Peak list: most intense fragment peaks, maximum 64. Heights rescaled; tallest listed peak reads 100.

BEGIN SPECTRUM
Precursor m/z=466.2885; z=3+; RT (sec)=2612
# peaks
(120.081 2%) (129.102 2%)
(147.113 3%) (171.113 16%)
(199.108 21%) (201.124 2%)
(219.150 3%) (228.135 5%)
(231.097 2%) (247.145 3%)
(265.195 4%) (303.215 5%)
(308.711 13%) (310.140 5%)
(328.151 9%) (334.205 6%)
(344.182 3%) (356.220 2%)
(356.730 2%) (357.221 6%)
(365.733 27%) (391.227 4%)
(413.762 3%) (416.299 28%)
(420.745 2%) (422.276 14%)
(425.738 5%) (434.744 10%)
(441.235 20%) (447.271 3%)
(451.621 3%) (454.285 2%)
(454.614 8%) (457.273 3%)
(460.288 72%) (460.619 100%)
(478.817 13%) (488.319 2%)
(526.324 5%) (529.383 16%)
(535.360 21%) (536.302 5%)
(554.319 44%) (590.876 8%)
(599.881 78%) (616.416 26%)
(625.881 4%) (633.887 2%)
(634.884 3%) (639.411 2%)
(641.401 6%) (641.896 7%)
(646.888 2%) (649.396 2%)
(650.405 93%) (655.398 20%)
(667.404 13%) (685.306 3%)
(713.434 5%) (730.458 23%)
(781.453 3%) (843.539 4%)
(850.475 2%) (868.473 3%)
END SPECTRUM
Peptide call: PTELLLNSLIRK, probability 99%
Modifications: none
Calculated mass: 1395.8449 Da
Error: -0.9 ppm
Bond coverage: 11 of 11
Residues the ladder does not order: none
Peaks accounted for:
147.113,y1
303.215,y2
416.299,y3
529.383,y4
265.195,y4(2+)
616.416,y5
308.711,y5(2+)
730.458,y6
365.733,y6(2+)
843.539,y7
422.276,y7(2+)
478.817,y8(2+)
535.360,y9(2+)
599.881,y10(2+)
650.405,y11(2+)
199.108,b2
328.151,b3
441.235,b4
554.319,b5
667.404,b6
781.453,b7
868.473,b8
625.881,b11(2+)
129.102,y1-H2O
713.434,y6-NH3
356.730,y6-H2O(2+)
357.221,y6-NH3(2+)
413.762,y7-NH3(2+)
590.876,y10-H2O(2+)
641.401,y11-H2O(2+)
641.896,y11-NH3(2+)
310.140,b3-H2O
649.396,b6-H2O
850.475,b8-H2O
171.113,a2
526.324,a5
639.411,a6
460.288,precursor-H2O(3+)
460.619,precursor-NH3(3+)
201.124,internal SL
228.135,internal LN
231.097,internal TE
344.182,internal TEL
356.220,internal ELL

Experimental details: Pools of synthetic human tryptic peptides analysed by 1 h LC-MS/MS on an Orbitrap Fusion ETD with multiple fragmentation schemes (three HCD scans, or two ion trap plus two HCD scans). Recorded for this sample: run type: standard. The method of fragmentation was HCD. Material: synthetic peptides.